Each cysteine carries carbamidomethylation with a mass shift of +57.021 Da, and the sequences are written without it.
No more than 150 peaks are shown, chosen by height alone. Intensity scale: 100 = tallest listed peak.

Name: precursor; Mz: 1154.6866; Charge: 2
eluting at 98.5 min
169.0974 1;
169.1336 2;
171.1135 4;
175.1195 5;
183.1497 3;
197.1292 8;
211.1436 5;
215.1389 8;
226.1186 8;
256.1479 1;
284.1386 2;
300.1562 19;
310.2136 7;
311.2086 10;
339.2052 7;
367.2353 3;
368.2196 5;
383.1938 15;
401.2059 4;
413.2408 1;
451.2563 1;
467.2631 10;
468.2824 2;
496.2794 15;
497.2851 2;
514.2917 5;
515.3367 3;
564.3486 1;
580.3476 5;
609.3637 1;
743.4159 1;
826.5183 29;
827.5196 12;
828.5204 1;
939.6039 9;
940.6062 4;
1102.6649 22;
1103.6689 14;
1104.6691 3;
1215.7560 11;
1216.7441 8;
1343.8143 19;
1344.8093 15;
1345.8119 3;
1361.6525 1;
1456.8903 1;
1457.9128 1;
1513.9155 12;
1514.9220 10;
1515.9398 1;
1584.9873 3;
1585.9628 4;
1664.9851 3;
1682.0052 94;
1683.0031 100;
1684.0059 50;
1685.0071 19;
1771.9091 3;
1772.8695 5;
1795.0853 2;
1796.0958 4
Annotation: 175.1195 = y1; 515.3367 = y4; 826.5183 = y7; 939.6039 = y8; 1102.6649 = y9; 1215.7560 = y10; 1343.8143 = y11; 1456.8903 = y12; 1513.9155 = y13; 1682.0052 = y15; 1795.0853 = y16; 171.1135 = b2; 300.1562 = b3; 413.2408 = b4; 514.2917 = b5; 1664.9851 = y15-NH3; 496.2794 = b5-H2O; 609.3637 = b6-H2O; 169.0974 = PA internal; 183.1497 = LP-CO internal; 197.1292 = LT-H2O internal; 211.1436 = LP internal; 215.1389 = LT internal; 226.1186 = PAG internal; 339.2052 = LPAG internal; 401.2059 = GELT internal; 467.2631 = PAGIQ internal; 580.3476 = PAGIQI internal; 497.2851 = b5-H2O iso1; 827.5196 = y7 iso1; 828.5204 = y7 iso2; 940.6062 = y8 iso1; 1103.6689 = y9 iso1; 1104.6691 = y9 iso2; 1344.8093 = y11 iso1; 1345.8119 = y11 iso2; 1514.9220 = y13 iso1; 1683.0031 = y15 iso1; 1684.0059 = y15 iso2; 1685.0071 = y15 iso3; 1796.0958 = y16 iso1
Call: LGELTLPAGIQIYLPTILVQR [secure]
Error: +0.9 ppm; Measured neutral mass: 2307.359 Da

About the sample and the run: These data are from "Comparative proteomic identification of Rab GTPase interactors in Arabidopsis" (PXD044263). Sampled organism(s): Arabidopsis thaliana. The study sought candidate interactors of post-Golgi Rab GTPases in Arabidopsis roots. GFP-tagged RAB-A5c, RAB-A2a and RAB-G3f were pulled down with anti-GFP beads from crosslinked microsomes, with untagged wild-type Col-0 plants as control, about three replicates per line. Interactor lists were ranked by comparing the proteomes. Recorded for this sample: strain: Col-0; material: roots; treatment: naphthyl acetic acid; dose: 5 µM; time: 3 days after treatment (17 days growth); medium: 0.3x Murashige and Skoog, 1% sucrose, liquid; extract: anti-GFP co-immunoprecipitation of crosslinked microsomes. Peptides were generated by digestion with trypsin. Measured on Q Exactive.